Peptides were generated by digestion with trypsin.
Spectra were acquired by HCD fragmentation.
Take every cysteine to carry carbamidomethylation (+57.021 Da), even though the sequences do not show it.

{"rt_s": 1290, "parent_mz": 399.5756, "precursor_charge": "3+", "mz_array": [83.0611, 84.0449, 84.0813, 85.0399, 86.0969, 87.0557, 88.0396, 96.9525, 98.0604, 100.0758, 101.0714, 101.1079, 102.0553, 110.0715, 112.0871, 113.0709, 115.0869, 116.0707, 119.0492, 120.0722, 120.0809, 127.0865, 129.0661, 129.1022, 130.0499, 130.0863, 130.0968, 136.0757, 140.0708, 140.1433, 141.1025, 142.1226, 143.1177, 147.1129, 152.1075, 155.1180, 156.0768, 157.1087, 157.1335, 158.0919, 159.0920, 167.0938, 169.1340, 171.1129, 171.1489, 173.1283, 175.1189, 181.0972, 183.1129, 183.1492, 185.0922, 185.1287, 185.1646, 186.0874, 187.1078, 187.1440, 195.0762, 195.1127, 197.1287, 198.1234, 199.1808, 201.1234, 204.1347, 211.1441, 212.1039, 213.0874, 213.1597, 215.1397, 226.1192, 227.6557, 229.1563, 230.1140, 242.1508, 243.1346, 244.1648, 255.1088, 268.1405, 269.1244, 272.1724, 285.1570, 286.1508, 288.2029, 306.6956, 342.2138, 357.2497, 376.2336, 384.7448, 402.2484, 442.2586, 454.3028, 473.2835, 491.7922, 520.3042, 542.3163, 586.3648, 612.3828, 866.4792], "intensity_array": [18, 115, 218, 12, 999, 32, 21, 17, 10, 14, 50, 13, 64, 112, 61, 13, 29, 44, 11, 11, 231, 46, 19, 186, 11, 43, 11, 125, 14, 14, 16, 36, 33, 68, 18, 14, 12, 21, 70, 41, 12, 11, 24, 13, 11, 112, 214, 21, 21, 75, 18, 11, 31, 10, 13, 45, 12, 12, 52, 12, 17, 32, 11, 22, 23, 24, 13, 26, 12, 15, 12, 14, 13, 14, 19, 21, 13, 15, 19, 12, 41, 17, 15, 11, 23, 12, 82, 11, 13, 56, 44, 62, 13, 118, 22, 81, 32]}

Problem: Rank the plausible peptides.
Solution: ITVDRPVIQR
Chance of being right: 99%

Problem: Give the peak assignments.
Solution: 175.12 [y1]; 612.38 [y5]; 306.70 [y5^2]; 384.74 [y6^2]; 442.26 [y7^2]; 491.79 [y8^2]; 542.32 [y9^2]; 215.14 [b2]; 157.11 [y1-H2O]; 158.09 [y1-NH3]; 286.15 [y2-NH3]; 376.23 [y6-NH3^2]; 866.48 [y7-NH3]; 197.13 [b2-H2O]; 187.14 [a2]; 84.04 [immonium Q-NH3]; 86.10 [immonium L/I]; 88.04 [immonium D]; 101.07 [immonium Q]; 112.09 [immonium R-NH3]

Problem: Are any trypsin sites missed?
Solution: Zero.

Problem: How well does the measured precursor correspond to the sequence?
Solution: Theory gives m/z 399.5752; the error is then +1.1 ppm.

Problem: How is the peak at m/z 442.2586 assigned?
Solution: Assignment for m/z 442.2586: y7^2, i.e. the last 7 residues (DRPVIQR), charge 2+.

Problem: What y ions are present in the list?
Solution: y1, y5, y6, y7, y8 and y9.